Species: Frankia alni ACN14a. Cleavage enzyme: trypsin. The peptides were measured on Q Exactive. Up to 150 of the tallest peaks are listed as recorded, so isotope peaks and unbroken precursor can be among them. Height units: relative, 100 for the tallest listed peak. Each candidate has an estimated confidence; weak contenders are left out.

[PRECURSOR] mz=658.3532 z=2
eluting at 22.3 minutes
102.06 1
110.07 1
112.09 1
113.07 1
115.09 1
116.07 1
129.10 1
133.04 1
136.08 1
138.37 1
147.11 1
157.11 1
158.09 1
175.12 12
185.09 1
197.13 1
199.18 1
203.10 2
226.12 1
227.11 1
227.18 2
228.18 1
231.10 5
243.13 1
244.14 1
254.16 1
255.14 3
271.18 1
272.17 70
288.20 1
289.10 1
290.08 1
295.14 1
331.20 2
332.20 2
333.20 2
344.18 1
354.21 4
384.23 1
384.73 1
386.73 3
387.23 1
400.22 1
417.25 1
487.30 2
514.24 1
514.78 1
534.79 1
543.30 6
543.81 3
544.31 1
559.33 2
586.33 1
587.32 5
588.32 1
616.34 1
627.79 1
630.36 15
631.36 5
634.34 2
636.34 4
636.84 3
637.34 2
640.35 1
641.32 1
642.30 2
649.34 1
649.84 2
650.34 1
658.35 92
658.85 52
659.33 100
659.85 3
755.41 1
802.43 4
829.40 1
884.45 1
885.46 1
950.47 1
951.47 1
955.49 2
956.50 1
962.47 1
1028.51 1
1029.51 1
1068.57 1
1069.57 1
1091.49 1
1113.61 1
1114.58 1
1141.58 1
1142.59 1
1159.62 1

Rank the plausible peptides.
TELAEREAQLR
Confidence in the match: confident, 99%
Other contenders: nothing close

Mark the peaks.
658.35 [p²⁺]; 658.85 [p²⁺ iso1]; 175.12 [y1]; 543.30 [y9²⁺]; 231.10 [b2]; 386.73 [y6²⁺]; 543.81 [y9²⁺ iso1]; 649.84 [p-NH3²⁺]; 955.49 [y8-NH3]; 203.10 [a2]; 487.30 [y4]; 1068.57 [y9-NH3]; 884.45 [y7-NH3]; 616.34 [y5]; 650.34 [p-NH3²⁺ iso1]; 112.09 [imm. R-NH3]; 344.18 [b3]; 387.23 [y6²⁺ iso1]; 158.09 [y1-NH3]; 649.34 [p-H2O²⁺]; 829.40 [b7]; 544.31 [y9²⁺ iso2]; 271.18 [y2-NH3]; 1141.58 [b10]; 755.41 [y6-NH3]; 534.79 [y9-NH3²⁺]; 1029.51 [b9 iso1]; 288.20 [y2]; 1028.51 [b9]; 885.46 [y7-NH3 iso1]; 1069.57 [y9-NH3 iso1]; 102.06 [imm. E]; 1142.59 [b10 iso1]; 157.11 [y1-H2O]